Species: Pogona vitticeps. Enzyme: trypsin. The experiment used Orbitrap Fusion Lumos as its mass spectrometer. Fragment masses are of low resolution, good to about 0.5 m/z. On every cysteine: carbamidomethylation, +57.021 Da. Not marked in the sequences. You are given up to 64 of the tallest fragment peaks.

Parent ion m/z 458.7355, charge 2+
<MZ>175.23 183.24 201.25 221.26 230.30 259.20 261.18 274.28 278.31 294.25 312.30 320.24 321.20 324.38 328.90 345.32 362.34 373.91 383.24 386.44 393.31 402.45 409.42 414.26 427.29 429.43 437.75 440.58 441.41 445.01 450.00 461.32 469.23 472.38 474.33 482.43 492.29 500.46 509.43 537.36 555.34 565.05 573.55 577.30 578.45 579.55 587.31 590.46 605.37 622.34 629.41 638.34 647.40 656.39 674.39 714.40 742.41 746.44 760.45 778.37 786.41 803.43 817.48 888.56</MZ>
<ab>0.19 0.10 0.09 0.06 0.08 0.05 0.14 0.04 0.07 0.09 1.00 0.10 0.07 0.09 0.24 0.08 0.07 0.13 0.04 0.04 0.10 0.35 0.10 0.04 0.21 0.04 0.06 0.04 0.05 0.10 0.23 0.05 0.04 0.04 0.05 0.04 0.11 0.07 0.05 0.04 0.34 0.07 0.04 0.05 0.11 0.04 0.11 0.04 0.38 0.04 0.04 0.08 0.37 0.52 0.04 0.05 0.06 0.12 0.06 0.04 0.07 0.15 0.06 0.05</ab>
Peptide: [+42.0106]-AFTKDHR (firm, 99%)
PTMs: acetylation on the N-terminus
Calculated mass: 915.4563 Da
Precursor error: +0.2 ppm
Intensity explained: 59%
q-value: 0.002
Order taken from the database: none
Peak assignments: 175.23 y(1), 312.30 y(2), 427.29 y(3), 555.34 y(4), 656.39 y(5), 328.90 y(5) 2+, 803.43 y(6), 402.45 y(6) 2+, 261.18 b(2), 362.34 b(3), 605.37 b(5), 742.41 b(6), 294.25 y(2)-H2O, 537.36 y(4)-H2O, 638.34 y(5)-H2O, 786.41 y(6)-NH3, 393.31 y(6)-H2O 2+, 472.38 b(4)-H2O, 587.31 b(5)-H2O, 714.40 a(6), 450.00 precursor-H2O 2+